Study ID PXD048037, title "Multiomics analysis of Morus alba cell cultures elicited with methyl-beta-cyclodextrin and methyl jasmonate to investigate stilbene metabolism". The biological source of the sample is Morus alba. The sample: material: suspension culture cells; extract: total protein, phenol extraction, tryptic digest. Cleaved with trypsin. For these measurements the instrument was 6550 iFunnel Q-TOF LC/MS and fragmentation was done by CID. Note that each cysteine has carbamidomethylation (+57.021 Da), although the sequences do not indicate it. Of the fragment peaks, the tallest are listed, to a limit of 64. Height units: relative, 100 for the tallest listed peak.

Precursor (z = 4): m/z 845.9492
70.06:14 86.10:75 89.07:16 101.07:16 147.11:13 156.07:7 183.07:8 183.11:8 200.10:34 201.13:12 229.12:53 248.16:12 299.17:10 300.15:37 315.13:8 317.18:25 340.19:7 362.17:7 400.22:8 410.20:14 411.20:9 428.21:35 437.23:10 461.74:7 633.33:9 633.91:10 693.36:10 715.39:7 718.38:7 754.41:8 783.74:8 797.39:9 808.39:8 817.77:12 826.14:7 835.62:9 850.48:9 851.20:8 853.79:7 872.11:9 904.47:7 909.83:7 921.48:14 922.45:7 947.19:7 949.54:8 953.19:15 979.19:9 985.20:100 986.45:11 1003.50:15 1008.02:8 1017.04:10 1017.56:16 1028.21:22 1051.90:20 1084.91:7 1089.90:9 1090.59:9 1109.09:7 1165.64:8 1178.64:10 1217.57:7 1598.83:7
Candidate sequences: {"LDAQPELFIHIVPDKTNNTLSIIDSGIGMTK": "probable"}
Modified residues: none; Elemental formula: C150H246N38O48S; Monoisotopic mass: 3379.7697 Da; Precursor error: -0.6 ppm; Intensity explained: 52%; Cleavages seen: 11 of 30; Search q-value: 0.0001; Protein: Heat shock cognate protein 80 (L484_020213, W9RXY8); Location: 57-87; Order not shown by the fragments: P5-E6, L7-H10, I11-I22, S25-M29
Annotation:
147.11 → y_1
248.16 → y_2
693.36 → y_7
808.39 → y_8
921.48 → y_9
1109.09 → y_21^2
909.83 → y_25^3
985.20 → y_27^3
1089.90 → y_30^3
229.12 → b_2
300.15 → b_3
428.21 → b_4
362.17 → y_3-NH3
410.20 → b_4-H2O
201.13 → a_2
400.22 → a_4
200.10 → internal AQ
315.13 → internal DAQ
70.06 → P immonium
86.10 → L/I immonium